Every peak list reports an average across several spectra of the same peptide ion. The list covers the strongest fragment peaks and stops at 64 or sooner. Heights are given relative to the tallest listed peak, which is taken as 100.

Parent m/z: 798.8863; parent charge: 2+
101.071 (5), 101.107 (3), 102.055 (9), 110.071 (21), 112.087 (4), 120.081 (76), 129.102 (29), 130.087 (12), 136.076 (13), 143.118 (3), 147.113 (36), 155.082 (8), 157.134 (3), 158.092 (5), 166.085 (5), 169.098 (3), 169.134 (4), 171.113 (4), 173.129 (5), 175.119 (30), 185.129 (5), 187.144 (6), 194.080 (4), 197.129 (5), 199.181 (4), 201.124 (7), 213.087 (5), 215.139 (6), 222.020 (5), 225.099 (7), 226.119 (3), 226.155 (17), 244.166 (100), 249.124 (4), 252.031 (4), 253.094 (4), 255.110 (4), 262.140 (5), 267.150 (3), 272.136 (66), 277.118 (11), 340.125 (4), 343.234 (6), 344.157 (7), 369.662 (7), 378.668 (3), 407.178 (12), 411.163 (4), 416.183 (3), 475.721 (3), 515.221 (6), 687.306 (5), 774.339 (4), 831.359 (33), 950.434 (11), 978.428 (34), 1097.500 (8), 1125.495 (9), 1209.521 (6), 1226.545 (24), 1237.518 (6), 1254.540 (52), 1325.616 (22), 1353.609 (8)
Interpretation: RN[Deamidated]GGEATSGFFEVPK
Match confidence: 99%
Calculated monoisotopic mass: 1595.7580 Da
Matched intensity: 76%
Cleavages seen: 10 of 14
Protein's organism: Escherichia coli
Order not shown by the fragments: R1-N2, G3-E5, A6-T7
Peak identities:
- 101.107: K immonium
- 102.055: E immonium
- 112.087: R-NH3 immonium
- 120.081: F immonium
- 129.102: y1-H2O
- 130.087: y1-NH3
- 147.113: y1
- 169.134: int VP-CO
- 197.129: int VP
- 226.155: y2-H2O
- 244.166: y2
- 249.124: int FE-CO
- 255.110: b2-NH3
- 272.136: b2
- 277.118: int FE
- 343.234: y3
- 344.157: b7^2+
- 378.668: b8-H2O^2+
- 407.178: b9-H2O^2+
- 416.183: b9^2+
- 515.221: b5
- 687.306: b7
- 774.339: b8
- 831.359: b9
- 950.434: a10
- 978.428: b10
- 1097.500: a11
- 1125.495: b11
- 1226.545: a12
- 1237.518: b12-NH3
- 1254.540: b12
- 1325.616: a13
- 1353.609: b13

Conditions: The sample was sourced from Escherichia coli. Spectra were acquired by HCD fragmentation.